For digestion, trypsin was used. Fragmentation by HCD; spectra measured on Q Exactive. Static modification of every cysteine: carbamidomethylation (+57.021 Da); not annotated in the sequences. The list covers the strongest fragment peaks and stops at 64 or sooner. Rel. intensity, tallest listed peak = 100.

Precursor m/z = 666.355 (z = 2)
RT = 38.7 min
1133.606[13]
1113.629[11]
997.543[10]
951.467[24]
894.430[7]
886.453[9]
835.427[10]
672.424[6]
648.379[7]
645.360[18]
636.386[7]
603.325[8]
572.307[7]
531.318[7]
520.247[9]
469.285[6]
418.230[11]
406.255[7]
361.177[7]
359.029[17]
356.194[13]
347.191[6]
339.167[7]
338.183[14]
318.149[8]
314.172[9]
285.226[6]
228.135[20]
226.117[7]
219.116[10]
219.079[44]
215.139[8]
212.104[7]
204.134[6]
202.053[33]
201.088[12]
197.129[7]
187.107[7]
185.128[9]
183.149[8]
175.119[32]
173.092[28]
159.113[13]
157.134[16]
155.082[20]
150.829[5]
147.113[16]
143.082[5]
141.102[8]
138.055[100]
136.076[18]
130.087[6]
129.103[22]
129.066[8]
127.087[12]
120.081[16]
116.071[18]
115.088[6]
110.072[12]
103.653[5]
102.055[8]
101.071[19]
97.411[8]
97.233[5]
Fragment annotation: y1 +K at 147.11, y3 +AE at 347.19, y4 +A at 418.23, y5 +L at 531.32, y6 +N at 645.36, y10 at 1113.63, b2 +AM(ox) at 219.08, b3 +V at 318.15, y1-H2O at 129.10, y1-NH3 at 130.09, y6-H2O^2 at 314.17, y9-NH3 at 997.54, b2-CH4SO at 155.08, imm(Q) at 101.07, imm(E) at 102.06
Assignment: AM(ox)VQQINLAAEK 70% / AM(ox)VQQINIAAEK 30%
Neutral mass: 1330.695 Da